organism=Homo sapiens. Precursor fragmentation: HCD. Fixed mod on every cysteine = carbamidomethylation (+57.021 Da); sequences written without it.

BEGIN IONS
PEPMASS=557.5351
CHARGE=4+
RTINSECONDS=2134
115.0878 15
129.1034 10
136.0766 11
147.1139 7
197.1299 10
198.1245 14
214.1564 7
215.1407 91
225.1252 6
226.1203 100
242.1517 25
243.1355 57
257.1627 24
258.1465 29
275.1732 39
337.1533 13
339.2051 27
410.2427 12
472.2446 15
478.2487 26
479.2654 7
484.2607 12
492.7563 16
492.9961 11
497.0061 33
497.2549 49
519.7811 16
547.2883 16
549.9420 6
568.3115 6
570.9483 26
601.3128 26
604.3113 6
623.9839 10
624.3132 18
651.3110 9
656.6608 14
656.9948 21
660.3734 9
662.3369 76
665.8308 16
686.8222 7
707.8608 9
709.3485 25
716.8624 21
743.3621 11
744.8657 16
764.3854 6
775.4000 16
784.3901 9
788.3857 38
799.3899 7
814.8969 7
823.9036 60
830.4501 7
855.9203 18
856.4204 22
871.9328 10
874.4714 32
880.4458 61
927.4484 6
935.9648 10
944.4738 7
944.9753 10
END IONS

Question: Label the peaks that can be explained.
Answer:
830.4501 → y7
484.2607 → y8++
519.7811 → y9++
601.3128 → y10++
665.8308 → y11++
709.3485 → y12++
744.8657 → y13++
788.3857 → y14++
823.9036 → y15++
880.4458 → y16++
944.4738 → y17++
662.3369 → y18+++
497.0061 → y18++++
243.1355 → b2
814.8969 → y15-H2O++
871.9328 → y16-NH3++
935.9648 → y17-NH3++
225.1252 → b2-H2O
215.1407 → a2
136.0766 → imm(Y)
497.2549 → y18++++ 13C
944.9753 → y17++ 13C

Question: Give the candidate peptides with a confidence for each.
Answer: LEPQIASASEYAHRGLDKLE
Certainty: 0.90
Could also be: none found